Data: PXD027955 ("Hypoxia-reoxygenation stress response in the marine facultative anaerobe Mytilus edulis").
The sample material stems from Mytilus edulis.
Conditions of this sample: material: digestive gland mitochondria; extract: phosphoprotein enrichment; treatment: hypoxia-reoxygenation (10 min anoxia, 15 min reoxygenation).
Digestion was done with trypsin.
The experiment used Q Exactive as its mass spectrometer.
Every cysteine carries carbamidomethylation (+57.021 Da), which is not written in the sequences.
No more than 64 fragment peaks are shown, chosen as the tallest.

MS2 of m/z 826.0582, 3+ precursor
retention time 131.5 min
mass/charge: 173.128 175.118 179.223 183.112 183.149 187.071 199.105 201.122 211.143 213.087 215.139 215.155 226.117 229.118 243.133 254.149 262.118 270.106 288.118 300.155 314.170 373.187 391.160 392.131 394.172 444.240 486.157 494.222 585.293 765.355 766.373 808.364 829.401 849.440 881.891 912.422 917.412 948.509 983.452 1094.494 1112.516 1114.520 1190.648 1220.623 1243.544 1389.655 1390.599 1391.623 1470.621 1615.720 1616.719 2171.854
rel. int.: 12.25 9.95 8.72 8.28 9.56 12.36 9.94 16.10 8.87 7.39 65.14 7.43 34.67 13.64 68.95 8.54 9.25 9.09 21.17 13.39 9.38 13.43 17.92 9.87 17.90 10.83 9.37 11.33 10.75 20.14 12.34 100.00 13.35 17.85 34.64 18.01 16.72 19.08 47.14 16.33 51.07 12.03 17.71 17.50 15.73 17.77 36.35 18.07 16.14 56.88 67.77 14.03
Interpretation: LETGELAFPQFMEAFNKECSK
Conf.: 99%
Other candidates: none found
Theoretical neutral mass: 2475.1450 Da; Precursor error: +3.1 ppm; Bond coverage: 12 of 20; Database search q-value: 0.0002; From protein: ACAD10 (MEDL_20494, A0A8S3RDD0); Organism: Mytilus edulis; Order not shown by the fragments: L1-E2, T3-L6, P9-Q10, N16-K17, C19-K21
Explained peaks: int GE at 187.071, a2 at 215.139, int PQ at 226.117, b2 at 243.133, y4 2+ at 262.118, int ETG-H2O at 270.106, int ETG at 288.118, int GEL at 300.155, int ELA at 314.170, int FPQ at 373.187, y3 at 394.172, y6 at 765.355, y13 2+ at 808.364, y14 2+ at 881.891, y7 at 912.422, y15 2+ at 917.412, y8 at 983.452, y9-H2O at 1094.494, y9 at 1112.516, y10 at 1243.544, y11 at 1390.599, y13 at 1615.720, y13 13C at 1616.719